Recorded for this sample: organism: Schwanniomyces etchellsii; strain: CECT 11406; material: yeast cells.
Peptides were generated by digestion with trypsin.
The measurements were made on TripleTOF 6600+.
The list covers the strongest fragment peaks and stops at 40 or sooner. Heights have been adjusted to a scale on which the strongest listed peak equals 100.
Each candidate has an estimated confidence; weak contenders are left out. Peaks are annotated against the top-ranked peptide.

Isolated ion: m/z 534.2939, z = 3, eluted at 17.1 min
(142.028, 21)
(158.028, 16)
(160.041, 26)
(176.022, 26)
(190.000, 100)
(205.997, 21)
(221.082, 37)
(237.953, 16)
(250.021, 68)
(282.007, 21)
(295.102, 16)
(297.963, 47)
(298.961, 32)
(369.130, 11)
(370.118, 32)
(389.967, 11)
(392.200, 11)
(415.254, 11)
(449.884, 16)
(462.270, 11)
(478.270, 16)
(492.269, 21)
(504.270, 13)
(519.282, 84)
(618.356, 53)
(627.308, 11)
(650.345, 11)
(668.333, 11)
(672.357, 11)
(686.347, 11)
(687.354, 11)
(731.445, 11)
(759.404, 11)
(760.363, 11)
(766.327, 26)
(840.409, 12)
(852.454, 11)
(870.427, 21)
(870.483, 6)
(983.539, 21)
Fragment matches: 462.270 = y4, 519.282 = y5 +G, 618.356 = y6 +V, 731.445 = y7 +L, 686.347 = b6, 392.200 = b7(2+) +P, 870.427 = b8 +S, 492.269 = b9(2+) +L, 668.333 = b6-H2O
Candidate: AERLESPSLVGSSLR, probability 90%
Mods: none | Molecular formula: C67H117N21O24 | Explained intensity: 25% | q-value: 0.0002